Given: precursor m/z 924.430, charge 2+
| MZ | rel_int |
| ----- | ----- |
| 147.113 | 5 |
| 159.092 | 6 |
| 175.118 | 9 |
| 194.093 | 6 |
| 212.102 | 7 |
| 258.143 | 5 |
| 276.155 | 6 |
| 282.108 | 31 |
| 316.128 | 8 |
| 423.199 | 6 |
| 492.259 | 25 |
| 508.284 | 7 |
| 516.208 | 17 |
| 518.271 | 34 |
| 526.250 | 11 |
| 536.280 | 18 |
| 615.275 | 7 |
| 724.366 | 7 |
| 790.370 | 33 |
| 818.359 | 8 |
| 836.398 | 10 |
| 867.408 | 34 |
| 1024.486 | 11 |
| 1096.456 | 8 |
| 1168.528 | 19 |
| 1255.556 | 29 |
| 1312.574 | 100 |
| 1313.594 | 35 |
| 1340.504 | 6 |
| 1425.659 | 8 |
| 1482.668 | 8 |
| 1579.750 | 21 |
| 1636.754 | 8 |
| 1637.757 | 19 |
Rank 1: GGPGPGLGSGSTSGTADSVMR - very strong
Mods: none; Bond coverage: 11 of 20; From protein: Microtubule associated protein 6 (MAP6, A0A5F8AFI8); Protein positions: 103-123; Protein's organism: Macaca mulatta; Neutral mass: 1846.845 Da; Order not shown by the fragments: G10-S13, G14-D17, S18-M20
Annotation: [(175.118, "y1"), (194.093, "b3-H2O"), (212.102, "b3"), (258.143, "int LGS"), (423.199, "b6"), (492.259, "y4"), (508.284, "a7"), (518.271, "b7-H2O"), (536.280, "b7"), (790.370, "y17^2"), (836.398, "y8"), (867.408, "y19^2"), (1168.528, "y12"), (1255.556, "y13"), (1312.574, "y14"), (1425.659, "y15"), (1482.668, "y16"), (1579.750, "y17"), (1636.754, "y18")]

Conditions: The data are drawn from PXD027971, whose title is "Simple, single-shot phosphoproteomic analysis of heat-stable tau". Species listed for the study: Macaca mulatta and Rattus norvegicus. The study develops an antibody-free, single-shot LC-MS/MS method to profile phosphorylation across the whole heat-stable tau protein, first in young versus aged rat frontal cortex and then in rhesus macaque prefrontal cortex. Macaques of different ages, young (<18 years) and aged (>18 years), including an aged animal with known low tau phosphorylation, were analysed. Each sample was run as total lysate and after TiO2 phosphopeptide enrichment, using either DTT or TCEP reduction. Recorded for this sample: material: dorsolateral prefrontal cortex; time: 28.6 years of age; age group: aged; extract: heat-stable fraction, total lysate (unenriched). Protease: trypsin. The spectra were recorded on Q Exactive.